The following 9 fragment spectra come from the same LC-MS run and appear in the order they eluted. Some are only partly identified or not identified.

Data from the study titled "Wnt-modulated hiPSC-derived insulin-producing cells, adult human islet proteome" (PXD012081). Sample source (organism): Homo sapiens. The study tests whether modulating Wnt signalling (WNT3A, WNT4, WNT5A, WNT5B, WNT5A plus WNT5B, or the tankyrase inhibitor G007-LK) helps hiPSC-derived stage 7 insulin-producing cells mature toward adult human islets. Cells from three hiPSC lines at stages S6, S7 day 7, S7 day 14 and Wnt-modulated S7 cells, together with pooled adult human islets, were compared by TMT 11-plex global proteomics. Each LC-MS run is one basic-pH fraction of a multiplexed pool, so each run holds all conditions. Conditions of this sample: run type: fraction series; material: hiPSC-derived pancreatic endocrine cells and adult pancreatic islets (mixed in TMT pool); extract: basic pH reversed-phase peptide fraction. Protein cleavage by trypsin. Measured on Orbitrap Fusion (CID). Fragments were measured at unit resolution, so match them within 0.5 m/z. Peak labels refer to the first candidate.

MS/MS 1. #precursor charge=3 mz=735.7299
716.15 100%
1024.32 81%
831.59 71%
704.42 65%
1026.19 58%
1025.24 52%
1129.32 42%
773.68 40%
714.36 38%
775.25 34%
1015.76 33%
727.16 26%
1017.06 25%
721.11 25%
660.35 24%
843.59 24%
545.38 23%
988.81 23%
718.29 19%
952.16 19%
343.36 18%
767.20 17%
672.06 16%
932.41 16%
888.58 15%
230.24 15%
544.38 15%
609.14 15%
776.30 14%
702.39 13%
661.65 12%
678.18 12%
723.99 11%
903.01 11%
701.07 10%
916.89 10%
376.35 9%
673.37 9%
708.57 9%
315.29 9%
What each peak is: y(4) at 544.38 | y(5) at 673.37 | y(8) 2+ at 609.14 | y(10) 2+ at 716.15 | y(11) 2+ at 773.68 | y(14) 2+ at 932.41 | b(1) at 343.36 | b(3) at 545.38 | b(4) at 660.35 | b(5) at 775.25 | b(9) 2+ at 702.39 | b(10) 2+ at 767.20 | b(13) 2+ at 952.16 | a(1) at 315.29 | b(5) iso1 at 776.30
Peptide: (+229.16)-LSDDN(+0.98)TIGK(+229.16)EEIQQR
Certainty: confident
Alternative assignments: none found

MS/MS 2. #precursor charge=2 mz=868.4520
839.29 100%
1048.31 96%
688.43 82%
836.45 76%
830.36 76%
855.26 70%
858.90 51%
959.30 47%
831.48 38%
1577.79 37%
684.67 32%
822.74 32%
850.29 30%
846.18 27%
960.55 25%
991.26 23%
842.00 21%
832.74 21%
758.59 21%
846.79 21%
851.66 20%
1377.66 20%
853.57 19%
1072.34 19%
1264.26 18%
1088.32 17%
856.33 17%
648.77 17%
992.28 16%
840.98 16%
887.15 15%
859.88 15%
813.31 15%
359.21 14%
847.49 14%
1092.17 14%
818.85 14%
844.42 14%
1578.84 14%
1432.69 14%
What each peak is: y(10) at 1048.31 | y(12) at 1264.26 | y(13) at 1377.66 | b(1) at 359.21 | b(6) at 846.18 | b(7) at 959.30 | b(8) at 1072.34 | b(12) at 1432.69
Peptide: (+229.16)-ELTDTGLLSGSEER
Certainty: confident
Alternative assignments: none found

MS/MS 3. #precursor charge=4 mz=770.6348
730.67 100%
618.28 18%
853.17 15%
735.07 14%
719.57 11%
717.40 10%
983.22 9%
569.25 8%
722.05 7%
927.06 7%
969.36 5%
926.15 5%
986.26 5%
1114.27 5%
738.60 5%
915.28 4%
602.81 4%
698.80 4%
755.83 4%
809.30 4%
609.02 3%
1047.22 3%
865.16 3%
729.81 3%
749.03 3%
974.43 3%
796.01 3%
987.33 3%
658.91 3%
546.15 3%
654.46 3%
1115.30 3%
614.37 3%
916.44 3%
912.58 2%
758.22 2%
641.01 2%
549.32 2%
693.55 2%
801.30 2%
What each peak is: y(6) at 801.30 | y(7) at 915.28 | y(9) at 1114.27 | b(13) 2+ at 853.17 | b(15) 2+ at 983.22 | a(3) at 569.25 | y(7) iso1 at 916.44 | y(9) iso1 at 1115.30
Peptide: (+229.16)-NRPPHVC(+57.02)PEC(+57.02)GGNFLQANFQTHLR with an M+1 precursor
Certainty: confident
Alternative assignments: none found

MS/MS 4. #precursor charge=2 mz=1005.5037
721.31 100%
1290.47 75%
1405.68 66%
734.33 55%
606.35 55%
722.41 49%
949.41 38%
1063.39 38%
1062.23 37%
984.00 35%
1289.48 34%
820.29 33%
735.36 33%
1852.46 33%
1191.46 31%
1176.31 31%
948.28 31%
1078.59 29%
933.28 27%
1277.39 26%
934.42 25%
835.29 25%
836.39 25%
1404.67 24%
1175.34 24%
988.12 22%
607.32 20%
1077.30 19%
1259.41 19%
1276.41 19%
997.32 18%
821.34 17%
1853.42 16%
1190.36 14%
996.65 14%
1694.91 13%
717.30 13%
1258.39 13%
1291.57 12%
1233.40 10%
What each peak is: y(6) at 734.33 | y(7) at 835.29 | y(8) at 948.28 | y(9) at 1077.30 | y(10) at 1190.36 | y(11) at 1289.48 | y(12) at 1404.67 | b(4) at 606.35 | b(5) at 721.31 | b(6) at 820.29 | b(7) at 933.28 | b(8) at 1062.23 | b(9) at 1175.34 | b(10) at 1276.41 | y(6)-NH3 at 717.30 | b(10)-H2O at 1258.39 | parent-H2O 2+ at 996.65 | parent-NH3 2+ at 997.32 | b(4) iso1 at 607.32 | b(5) iso1 at 722.41 | y(6) iso1 at 735.36 | b(6) iso1 at 821.34
Peptide: (+229.16)-SSSDDVIELTPSNFNR
Certainty: fairly confident
Alternative assignments: none found

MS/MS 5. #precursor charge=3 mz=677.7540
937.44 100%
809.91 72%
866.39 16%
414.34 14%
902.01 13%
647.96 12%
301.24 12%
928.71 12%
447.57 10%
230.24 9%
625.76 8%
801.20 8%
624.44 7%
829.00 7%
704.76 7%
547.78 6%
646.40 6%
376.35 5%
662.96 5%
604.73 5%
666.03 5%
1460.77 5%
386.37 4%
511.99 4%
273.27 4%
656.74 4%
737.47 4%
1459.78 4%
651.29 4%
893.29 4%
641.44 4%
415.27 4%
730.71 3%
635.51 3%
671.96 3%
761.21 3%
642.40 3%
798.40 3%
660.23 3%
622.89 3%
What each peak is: y(1) at 376.35 | y(3) 2+ at 447.57 | y(4) 2+ at 511.99 | y(6) 2+ at 604.73 | y(7) 2+ at 647.96 | y(8) 2+ at 704.76 | y(9) 2+ at 761.21 | y(10) 2+ at 809.91 | y(11) 2+ at 866.39 | b(1) at 301.24 | b(2) at 414.34 | b(4) at 624.44 | b(5) at 737.47 | a(1) at 273.27 | a(2) at 386.37 | parent-H2O 3+ at 671.96 | b(2) iso1 at 415.27
Peptide: (+229.16)-ALPLLSNAEC(+57.02)K(+229.16)K(+229.16)
Certainty: fairly confident
Alternative assignments: none found

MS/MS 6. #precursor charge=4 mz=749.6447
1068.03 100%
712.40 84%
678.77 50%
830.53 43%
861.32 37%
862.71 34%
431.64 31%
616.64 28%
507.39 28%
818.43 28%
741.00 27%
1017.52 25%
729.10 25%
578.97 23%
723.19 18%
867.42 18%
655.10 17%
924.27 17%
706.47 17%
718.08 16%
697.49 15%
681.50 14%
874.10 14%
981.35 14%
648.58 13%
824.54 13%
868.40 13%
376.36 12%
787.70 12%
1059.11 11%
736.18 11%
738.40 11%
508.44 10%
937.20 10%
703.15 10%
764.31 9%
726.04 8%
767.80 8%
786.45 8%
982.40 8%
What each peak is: y(1) at 376.36 | y(2) at 507.39 | y(5) at 764.31 | y(6) at 861.32 | y(6) 2+ at 431.64 | b(9) 2+ at 718.08 | b(12) 2+ at 867.42 | b(13) 2+ at 924.27 | b(14) 2+ at 981.35 | y(2) iso1 at 508.44
Peptide: (+229.16)-SEGNEK(+229.16)SEDAEVLDATPSGIMK(+229.16) with an M+1 precursor
Certainty: tentative
Alternative assignments: (+229.16)-SEGN(+0.98)EK(+229.16)SEDAEVLDATPSGIMK(+229.16) (doubtful)

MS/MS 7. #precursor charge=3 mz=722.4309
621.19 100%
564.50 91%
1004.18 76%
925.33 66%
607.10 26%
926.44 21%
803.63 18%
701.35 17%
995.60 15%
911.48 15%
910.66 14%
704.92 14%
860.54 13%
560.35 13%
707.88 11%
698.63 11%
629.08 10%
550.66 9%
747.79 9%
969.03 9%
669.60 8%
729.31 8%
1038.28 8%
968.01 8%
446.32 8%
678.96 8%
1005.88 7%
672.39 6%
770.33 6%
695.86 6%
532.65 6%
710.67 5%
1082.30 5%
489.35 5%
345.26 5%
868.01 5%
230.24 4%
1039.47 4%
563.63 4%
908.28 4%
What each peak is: y(4) at 446.32 | y(6) at 672.39 | y(7) at 729.31 | y(9) at 925.33 | y(11) 2+ at 698.63 | y(13) 2+ at 803.63 | b(3) at 489.35 | b(4) at 560.35 | b(6) at 770.33 | b(7) 2+ at 564.50 | b(8) 2+ at 621.19 | b(9) 2+ at 669.60 | b(11) 2+ at 747.79 | b(13) 2+ at 860.54 | y(16) 2+ or b(14) 2+ at 911.48 | y(9) iso1 at 926.44
Peptide: (+229.16)-DSGAPIK(+229.16)IPVGPETLGR
Certainty: confident
Alternative assignments: none found

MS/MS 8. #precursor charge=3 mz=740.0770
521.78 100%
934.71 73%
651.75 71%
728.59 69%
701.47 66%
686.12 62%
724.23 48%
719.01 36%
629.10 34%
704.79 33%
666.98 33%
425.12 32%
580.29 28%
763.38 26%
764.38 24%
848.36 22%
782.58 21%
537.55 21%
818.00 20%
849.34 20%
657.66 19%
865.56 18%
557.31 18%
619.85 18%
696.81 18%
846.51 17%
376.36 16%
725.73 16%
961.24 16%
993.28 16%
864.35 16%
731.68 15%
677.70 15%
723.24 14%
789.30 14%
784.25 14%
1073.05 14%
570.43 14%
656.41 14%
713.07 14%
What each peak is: nothing assigned
Peptide: unassigned

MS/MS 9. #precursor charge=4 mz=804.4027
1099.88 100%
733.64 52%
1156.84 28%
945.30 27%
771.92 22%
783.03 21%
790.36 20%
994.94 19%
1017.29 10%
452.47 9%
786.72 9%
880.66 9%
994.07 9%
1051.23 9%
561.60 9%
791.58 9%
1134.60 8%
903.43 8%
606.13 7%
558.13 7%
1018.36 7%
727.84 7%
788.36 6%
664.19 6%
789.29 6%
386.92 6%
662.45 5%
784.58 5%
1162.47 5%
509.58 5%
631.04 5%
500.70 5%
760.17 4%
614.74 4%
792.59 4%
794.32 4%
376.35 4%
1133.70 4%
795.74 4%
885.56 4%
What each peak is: y(14) 2+ at 880.66 | y(15) 2+ at 945.30 | y(16) 2+ at 994.94 | y(17) 2+ at 1051.23 | y(18) 2+ at 1099.88 | y(18) 3+ at 733.64 | y(19) 2+ at 1156.84 | b(4) at 662.45 | b(5) at 790.36 | b(6) at 903.43 | b(6) 2+ at 452.47 | b(7) at 1017.29 | y(6)-H2O at 794.32 | b(7) iso1 at 1018.36
Peptide: (+229.16)-M(+15.99)LATQLNPLVEEEQLSSNC(+57.02)VC(+57.02)QIHR
Certainty: fairly confident
Alternative assignments: none found